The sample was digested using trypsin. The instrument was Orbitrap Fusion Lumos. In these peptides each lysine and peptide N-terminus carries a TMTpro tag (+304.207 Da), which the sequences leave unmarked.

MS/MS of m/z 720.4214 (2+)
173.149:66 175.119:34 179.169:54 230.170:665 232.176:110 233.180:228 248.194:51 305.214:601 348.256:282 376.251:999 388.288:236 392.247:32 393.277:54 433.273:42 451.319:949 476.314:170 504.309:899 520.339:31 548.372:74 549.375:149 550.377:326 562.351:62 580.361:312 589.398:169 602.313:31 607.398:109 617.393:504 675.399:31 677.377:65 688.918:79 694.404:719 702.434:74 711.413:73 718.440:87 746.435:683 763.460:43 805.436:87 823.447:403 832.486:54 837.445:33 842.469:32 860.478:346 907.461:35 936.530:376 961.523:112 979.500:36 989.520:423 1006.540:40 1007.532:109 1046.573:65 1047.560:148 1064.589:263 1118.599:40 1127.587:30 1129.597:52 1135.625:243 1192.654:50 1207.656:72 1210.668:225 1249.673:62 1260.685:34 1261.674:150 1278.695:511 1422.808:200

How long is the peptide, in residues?
It contains 7 residues.

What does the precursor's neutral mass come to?
Neutral mass: 1438.828 Da; formula: (m/z − 1.00728) × 2.

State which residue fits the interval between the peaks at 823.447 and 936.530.
Delta = 113.083; match: leucine or isoleucine (L/I) (residue mass 113.084).

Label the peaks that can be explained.
mz,ion
451.319,y1
580.361,y2
694.404,y3
823.447,y4
936.530,y5
1064.589,y6
376.251,b1
504.309,b2
617.393,b3
746.435,b4
860.478,b5
989.520,b6
562.351,y2-H2O
677.377,y3-NH3
805.436,y4-H2O
1046.573,y6-H2O
1047.560,y6-NH3
842.469,b5-H2O
348.256,a1
476.314,a2
589.398,a3
718.440,a4
832.486,a5
961.523,a6
711.413,precursor-H2O^2
305.214,cleaved tag

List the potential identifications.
{"AQLENEK": "99%"}

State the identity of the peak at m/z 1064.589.
m/z 1064.589 is labelled y6, which refers to the last 6 residues (QLENEK), charge 1+.